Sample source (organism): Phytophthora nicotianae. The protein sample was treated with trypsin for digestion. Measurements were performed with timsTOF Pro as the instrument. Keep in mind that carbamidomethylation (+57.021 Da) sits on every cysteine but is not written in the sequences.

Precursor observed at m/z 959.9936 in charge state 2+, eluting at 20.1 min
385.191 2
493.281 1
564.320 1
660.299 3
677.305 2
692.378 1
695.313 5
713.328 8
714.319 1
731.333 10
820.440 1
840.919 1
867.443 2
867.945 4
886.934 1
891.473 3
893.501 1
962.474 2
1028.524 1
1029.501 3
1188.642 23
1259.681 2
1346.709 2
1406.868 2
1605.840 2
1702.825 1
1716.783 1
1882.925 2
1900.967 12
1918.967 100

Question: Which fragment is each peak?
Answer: 493.281 -> y4 | 564.320 -> y5 +A | 692.378 -> y6 +Q | 820.440 -> y7 +Q | 891.473 -> y8 +A | 1188.642 -> y11 +PSL | 1259.681 -> y12 +A | 1346.709 -> y13 +S | 1605.840 -> y16 +AST | 867.443 -> y17²⁺ +Q | 385.191 -> b4 | 660.299 -> b7 +STS | 731.333 -> b8 +A | 1028.524 -> b11 +PSL | 713.328 -> b8-H2O | 714.319 -> b8-NH3 | 1918.967 -> p

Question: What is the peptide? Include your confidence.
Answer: GQQASTSAPSLAQQAQFAK
Estimated confidence: 99%
Could also be: n/a